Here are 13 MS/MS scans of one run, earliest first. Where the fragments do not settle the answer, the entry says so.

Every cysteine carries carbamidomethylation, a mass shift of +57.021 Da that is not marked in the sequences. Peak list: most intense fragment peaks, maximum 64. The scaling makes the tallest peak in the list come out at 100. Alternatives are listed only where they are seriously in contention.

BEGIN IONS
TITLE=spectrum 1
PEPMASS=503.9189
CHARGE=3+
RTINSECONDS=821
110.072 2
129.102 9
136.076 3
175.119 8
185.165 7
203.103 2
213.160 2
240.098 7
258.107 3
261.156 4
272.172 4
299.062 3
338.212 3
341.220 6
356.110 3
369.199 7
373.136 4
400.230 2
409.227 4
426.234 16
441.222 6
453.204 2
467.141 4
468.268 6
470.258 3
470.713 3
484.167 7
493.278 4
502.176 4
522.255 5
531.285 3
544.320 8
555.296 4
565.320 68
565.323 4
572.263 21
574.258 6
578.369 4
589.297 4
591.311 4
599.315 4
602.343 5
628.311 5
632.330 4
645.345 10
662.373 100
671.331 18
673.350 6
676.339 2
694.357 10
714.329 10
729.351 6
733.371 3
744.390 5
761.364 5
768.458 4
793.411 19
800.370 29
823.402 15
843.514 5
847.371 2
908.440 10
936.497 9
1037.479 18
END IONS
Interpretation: KTYELNEEEINK - fairly high, 90%
Peak labels: 129.102 (y1-H2O) | 136.076 (immonium Y) | 261.156 (y2) | 522.255 (b4) | 632.330 (y5) | 761.364 (y6)

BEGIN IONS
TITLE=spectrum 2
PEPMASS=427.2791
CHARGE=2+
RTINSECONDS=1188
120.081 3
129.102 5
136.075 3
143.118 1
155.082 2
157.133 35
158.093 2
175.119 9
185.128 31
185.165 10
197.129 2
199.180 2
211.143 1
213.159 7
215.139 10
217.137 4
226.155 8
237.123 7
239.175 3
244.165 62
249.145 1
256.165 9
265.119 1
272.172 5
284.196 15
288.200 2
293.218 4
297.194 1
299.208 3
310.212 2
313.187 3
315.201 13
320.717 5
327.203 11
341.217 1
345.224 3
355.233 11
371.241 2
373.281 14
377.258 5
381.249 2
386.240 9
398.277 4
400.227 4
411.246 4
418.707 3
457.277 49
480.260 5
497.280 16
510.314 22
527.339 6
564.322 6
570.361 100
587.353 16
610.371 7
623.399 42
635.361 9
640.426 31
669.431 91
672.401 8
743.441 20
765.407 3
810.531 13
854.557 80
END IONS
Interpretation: ALVLAAAPK - high, 99%
Peak labels: 129.102 (y1-H2O) | 157.133 (a2) | 185.128 (b2) | 185.165 (internal LV-CO) | 213.159 (internal LV) | 226.155 (y2-H2O) | 244.165 (y2) | 256.165 (internal LAA) | 284.196 (b3) | 297.194 (y3-H2O) | 315.201 (y3) | 327.203 (internal LAAA) | 355.233 (internal VLAA) | 386.240 (y4) | 457.277 (y5) | 570.361 (y6) | 669.431 (y7)

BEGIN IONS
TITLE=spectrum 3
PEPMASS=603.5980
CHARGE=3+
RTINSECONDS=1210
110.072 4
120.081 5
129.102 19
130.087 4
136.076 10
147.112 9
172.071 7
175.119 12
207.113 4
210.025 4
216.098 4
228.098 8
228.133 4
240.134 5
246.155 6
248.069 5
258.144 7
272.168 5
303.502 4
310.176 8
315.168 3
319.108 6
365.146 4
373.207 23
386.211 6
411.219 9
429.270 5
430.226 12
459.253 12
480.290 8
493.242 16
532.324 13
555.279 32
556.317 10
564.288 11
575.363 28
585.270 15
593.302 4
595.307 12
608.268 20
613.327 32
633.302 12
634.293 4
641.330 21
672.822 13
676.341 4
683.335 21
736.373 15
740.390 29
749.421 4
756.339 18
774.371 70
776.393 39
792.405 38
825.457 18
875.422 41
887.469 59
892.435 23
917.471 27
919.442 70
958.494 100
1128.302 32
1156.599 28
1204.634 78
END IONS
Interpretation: TNGEM[Oxidation]FTHTFSETYK - fairly high, 90%
Peak labels: 110.072 (immonium H) | 120.081 (immonium F) | 129.102 (y1-H2O) | 130.087 (y1-NH3) | 136.076 (immonium Y) | 147.112 (y1) | 216.098 (b2) | 310.176 (y2) | 411.219 (y3) | 774.371 (y6) | 875.422 (y7)

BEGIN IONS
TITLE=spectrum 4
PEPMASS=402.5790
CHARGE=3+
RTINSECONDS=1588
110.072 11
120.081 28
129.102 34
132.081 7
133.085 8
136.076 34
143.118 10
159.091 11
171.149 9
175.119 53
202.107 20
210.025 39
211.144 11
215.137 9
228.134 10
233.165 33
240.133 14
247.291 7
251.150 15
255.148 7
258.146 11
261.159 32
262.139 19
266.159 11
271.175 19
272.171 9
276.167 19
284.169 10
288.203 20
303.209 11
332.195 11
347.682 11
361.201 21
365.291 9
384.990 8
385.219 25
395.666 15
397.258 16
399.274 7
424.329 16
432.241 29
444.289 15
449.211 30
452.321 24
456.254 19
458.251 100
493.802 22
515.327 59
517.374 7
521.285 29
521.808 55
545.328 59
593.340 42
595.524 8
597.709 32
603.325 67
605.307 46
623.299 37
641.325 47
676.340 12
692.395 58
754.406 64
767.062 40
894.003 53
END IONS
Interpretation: KLPLLEDIHK - fairly high, 90%
Peak labels: 110.072 (immonium H) | 129.102 (y1-H2O) | 266.159 (y2-H2O) | 284.169 (y2) | 397.258 (y3) | 424.329 (a4) | 452.321 (b4) | 521.808 (b9-NH3++) | 641.325 (y5) | 754.406 (y6)

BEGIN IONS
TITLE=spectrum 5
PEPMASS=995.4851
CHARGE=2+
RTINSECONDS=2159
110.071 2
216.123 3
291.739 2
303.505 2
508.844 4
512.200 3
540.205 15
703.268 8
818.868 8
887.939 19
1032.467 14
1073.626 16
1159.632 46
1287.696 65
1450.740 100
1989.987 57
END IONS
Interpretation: [Acetyl]-SSDAHYQSAASLVQTVQR - low, 60%
Peak labels: 110.071 (immonium H) | 540.205 (b5) | 703.268 (b6) | 1159.632 (y11) | 1287.696 (y12) | 1450.740 (y13)

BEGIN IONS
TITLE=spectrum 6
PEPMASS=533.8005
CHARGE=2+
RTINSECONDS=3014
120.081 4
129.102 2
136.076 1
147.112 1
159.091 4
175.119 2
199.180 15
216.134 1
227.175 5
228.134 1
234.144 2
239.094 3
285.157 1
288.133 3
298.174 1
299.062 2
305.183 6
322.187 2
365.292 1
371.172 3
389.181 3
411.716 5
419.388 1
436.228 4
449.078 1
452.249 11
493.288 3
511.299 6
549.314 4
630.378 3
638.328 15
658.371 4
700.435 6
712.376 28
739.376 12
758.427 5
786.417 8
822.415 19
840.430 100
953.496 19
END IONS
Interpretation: ILTTWFASK - high, 99%
Peak labels: 120.081 (immonium F) | 129.102 (y1-H2O) | 147.112 (y1) | 159.091 (immonium W) | 199.180 (a2) | 216.134 (y2-H2O) | 227.175 (b2) | 234.144 (y2) | 288.133 (internal TW) | 305.183 (y3) | 371.172 (internal TTW-H2O) | 389.181 (internal TTW) | 452.249 (y4) | 638.328 (y5) | 739.376 (y6) | 822.415 (y7-H2O) | 840.430 (y7)

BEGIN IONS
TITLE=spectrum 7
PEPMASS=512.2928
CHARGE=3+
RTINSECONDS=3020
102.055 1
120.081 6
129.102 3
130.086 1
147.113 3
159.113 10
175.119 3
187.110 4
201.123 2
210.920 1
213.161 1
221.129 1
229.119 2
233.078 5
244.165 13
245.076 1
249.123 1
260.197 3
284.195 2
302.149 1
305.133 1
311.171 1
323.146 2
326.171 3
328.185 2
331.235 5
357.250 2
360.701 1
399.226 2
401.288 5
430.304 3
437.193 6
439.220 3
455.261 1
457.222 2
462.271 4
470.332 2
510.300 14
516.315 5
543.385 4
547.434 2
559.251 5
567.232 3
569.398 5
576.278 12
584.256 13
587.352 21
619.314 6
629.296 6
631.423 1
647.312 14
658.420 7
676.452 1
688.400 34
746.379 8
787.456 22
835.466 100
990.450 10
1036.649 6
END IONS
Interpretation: KFSVFNNEVIIPK - fairly high, 90%
Peak labels: 102.055 (immonium E) | 120.081 (immonium F) | 129.102 (y1-H2O) | 130.086 (y1-NH3) | 147.113 (y1) | 244.165 (y2) | 357.250 (y3) | 462.271 (b4) | 470.332 (y4) | 569.398 (y5)
Probable co-eluting peptide: SVFTADLLR (2+, m/z 511.29): 175.119 (y1) | 401.288 (y3) | 516.315 (y4) | 587.352 (y5) | 688.400 (y6) | 835.466 (y7)

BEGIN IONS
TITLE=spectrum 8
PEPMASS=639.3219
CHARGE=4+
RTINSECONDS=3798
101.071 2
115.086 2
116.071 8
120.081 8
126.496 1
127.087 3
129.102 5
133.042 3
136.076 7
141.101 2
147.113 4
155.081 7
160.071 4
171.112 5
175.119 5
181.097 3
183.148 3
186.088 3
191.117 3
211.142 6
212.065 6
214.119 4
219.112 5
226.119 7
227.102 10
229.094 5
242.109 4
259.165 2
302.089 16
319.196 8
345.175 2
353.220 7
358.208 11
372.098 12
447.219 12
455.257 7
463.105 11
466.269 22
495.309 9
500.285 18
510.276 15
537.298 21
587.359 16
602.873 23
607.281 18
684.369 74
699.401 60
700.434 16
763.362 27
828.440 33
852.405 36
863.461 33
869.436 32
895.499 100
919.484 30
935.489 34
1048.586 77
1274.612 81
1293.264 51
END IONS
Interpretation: GPVQNLDDHLANPTVNNAFAFATK - fairly high, 90%
Peak labels: 101.071 (immonium Q) | 116.071 (y2-NH3++) | 120.081 (immonium F) | 127.087 (a2) | 129.102 (y1-H2O) | 147.113 (y1) | 155.081 (b2) | 319.196 (y3) | 455.257 (internal VQNL) | 466.269 (y4) | 537.298 (y5) | 684.369 (y6) | 869.436 (y8) | 1274.612 (b12)

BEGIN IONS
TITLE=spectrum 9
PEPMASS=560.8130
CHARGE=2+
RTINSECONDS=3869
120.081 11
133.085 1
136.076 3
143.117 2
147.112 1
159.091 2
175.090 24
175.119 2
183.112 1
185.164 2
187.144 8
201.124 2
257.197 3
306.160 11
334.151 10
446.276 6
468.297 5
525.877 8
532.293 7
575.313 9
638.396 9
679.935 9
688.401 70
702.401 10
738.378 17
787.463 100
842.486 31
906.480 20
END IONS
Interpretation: FWVLETVAR - high, 99%
Peak labels: 120.081 (immonium F) | 159.091 (immonium W) | 175.119 (y1) | 183.112 (internal TV-H2O) | 201.124 (internal TV) | 306.160 (a2) | 334.151 (b2) | 446.276 (y4) | 575.313 (y5) | 688.401 (y6) | 787.463 (y7)

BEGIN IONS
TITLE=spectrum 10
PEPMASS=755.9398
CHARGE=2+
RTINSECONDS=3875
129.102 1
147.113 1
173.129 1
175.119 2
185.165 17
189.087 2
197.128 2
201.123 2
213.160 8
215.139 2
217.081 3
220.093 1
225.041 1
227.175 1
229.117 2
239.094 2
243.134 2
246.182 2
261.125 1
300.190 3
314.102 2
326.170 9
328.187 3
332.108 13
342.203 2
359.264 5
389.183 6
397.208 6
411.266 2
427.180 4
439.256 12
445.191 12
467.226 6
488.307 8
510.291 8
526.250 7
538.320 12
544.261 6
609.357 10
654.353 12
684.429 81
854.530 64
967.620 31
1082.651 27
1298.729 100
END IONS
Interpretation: LVSEDLVAPVELVK - high, 99%
Peak labels: 129.102 (y1-H2O) | 147.113 (y1) | 185.165 (a2) | 189.087 (internal SE-CO) | 197.128 (internal PV) | 201.123 (internal DL-CO) | 213.160 (b2) | 215.139 (internal EL-CO) | 217.081 (internal SE) | 229.117 (internal DL) | 243.134 (internal EL) | 246.182 (y2) | 300.190 (b3) | 326.170 (internal PVE) | 328.187 (internal DLV) | 332.108 (internal SED) | 342.203 (internal VEL) | 359.264 (y3) | 397.208 (internal APVE) | 439.256 (internal PVEL) | 445.191 (internal SEDL) | 488.307 (y4) | 526.250 (b5-H2O) | 538.320 (internal PVELV) | 544.261 (b5) | 684.429 (y6) | 854.530 (y8) | 967.620 (y9) | 1082.651 (y10) | 1298.729 (y12)

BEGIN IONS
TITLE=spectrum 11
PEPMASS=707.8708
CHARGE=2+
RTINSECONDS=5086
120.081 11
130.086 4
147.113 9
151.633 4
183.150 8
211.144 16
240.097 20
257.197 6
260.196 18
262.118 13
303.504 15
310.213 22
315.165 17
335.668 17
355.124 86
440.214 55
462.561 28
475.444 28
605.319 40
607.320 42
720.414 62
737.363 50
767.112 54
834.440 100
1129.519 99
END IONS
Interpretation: [Gln->pyro-Glu]-QQDLINLFQQGK - high, 99%
Peak labels: 120.081 (immonium F) | 130.086 (y1-NH3) | 147.113 (y1) | 240.097 (b2) | 315.165 (y3-NH3) | 355.124 (b3) | 607.320 (y5) | 834.440 (y7)

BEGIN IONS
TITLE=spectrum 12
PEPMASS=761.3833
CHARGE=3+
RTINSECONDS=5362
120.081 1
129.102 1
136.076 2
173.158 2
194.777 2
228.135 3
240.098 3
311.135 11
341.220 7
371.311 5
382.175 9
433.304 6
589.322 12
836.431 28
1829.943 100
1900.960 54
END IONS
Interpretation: [Gln->pyro-Glu]-QQAAASALAAALVQSEERAEER - low, 60%
Peak labels: 228.135 (internal VQ) | 240.098 (b2) | 311.135 (b3) | 341.220 (internal LVQ) | 382.175 (b4) | 836.431 (y15++) | 1829.943 (y17) | 1900.960 (y18)

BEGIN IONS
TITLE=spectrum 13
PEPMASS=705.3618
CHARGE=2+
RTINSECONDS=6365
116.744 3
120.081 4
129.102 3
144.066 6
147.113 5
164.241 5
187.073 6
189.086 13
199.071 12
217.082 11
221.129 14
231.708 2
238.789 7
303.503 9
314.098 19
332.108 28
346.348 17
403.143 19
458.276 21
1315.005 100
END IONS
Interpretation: DTDAADLLSTLFK - fairly high, 90%
Peak labels: 120.081 (immonium F) | 129.102 (y1-H2O) | 147.113 (y1) | 189.086 (a2) | 199.071 (b2-H2O) | 217.082 (b2) | 314.098 (b3-H2O) | 332.108 (b3) | 403.143 (b4)

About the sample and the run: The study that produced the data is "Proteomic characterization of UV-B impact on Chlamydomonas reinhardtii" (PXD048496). Biological source: Chlamydomonas reinhardtii. Conditions of this sample: material: cells, membrane-enriched pellet; treatment: control (UV-B blocked); time: 16 h; medium: High Salt Medium. Peptides were generated by digestion with trypsin. Measured on Q Exactive HF.